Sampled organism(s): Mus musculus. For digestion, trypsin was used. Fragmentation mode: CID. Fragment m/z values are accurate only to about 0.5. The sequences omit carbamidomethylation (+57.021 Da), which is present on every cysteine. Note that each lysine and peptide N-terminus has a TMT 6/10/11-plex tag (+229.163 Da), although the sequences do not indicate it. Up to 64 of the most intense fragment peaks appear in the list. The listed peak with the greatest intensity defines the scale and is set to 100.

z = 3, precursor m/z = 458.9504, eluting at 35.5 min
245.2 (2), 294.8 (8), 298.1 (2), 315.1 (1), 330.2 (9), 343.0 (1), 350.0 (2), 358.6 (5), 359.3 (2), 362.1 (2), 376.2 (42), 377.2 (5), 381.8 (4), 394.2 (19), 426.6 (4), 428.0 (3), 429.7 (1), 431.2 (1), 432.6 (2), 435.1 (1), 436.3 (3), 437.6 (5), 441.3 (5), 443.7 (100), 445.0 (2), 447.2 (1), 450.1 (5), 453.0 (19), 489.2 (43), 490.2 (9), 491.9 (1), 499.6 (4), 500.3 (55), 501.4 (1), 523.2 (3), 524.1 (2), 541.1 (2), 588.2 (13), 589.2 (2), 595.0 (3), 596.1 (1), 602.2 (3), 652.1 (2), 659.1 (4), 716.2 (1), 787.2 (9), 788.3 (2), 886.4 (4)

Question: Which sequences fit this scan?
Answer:
1. TQEAQVLK (high, 99%)

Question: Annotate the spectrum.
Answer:
- y(3)^2+ or b(3)^2+, 294.8
- b(4)^2+, 330.2
- y(4)^2+, 358.6
- y(1), 376.2
- y(1) isotope, 377.2
- y(5)^2+ or b(5)^2+, 394.2
- b(6)^2+, 443.7
- parent-H2O^3+, 453.0
- y(2), 489.2
- y(2) isotope, 490.2
- b(7)^2+, 500.3
- y(3) or b(3), 588.2
- b(4), 659.1
- b(5), 787.2
- b(5) isotope, 788.3
- b(6), 886.4

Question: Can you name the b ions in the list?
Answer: b4, b5, b6 and b7.

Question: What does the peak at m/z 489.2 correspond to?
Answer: m/z 489.2 is identified as y(2), representing the last 2 residues (LK), charge 1+.

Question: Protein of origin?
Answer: Stathmin-3 (Stmn3, O70166), residues 98 to 105 (shared; other genes: 1).